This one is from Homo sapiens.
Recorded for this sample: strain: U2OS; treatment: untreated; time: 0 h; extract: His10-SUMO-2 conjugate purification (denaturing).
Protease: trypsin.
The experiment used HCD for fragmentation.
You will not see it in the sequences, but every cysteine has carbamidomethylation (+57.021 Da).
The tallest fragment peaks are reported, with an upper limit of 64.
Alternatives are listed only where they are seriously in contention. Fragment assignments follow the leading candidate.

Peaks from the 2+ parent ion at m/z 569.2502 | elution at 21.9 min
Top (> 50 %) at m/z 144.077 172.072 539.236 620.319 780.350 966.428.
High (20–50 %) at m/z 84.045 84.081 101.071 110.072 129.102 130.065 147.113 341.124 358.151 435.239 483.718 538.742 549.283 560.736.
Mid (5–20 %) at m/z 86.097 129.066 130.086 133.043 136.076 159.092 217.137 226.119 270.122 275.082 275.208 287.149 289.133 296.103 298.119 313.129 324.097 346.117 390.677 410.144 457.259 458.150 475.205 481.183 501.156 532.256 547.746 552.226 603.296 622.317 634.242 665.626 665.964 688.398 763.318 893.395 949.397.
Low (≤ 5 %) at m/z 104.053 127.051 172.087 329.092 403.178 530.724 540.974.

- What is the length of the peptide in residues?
  Number of residues: 8.

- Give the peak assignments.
  84.045 immonium Q-NH3, 84.081 immonium K-NH3, 101.071 immonium Q, 129.102 y1-H2O, 130.086 y1-NH3, 133.043 immonium C(cam), 144.077 a1, 147.113 y1, 159.092 immonium W, 172.072 b1, 275.082 internal-NC, 275.208 y2, 289.133 internal-CK, 341.124 b2-NH3, 346.117 internal-CAN, 358.151 b2, 390.677 y6^2, 403.178 internal-NCK, 435.239 y3, 475.205 y7-NH3^2, 483.718 y7^2, 501.156 b3-NH3, 532.256 y4-NH3, 549.283 y4, 560.736 p-NH3^2, 603.296 y5-NH3, 620.319 y5, 763.318 y6-NH3, 780.350 y6, 949.397 y7-NH3, 966.428 y7

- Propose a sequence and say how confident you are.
  [Carbamyl]-QWCANCKK (confidence 99%)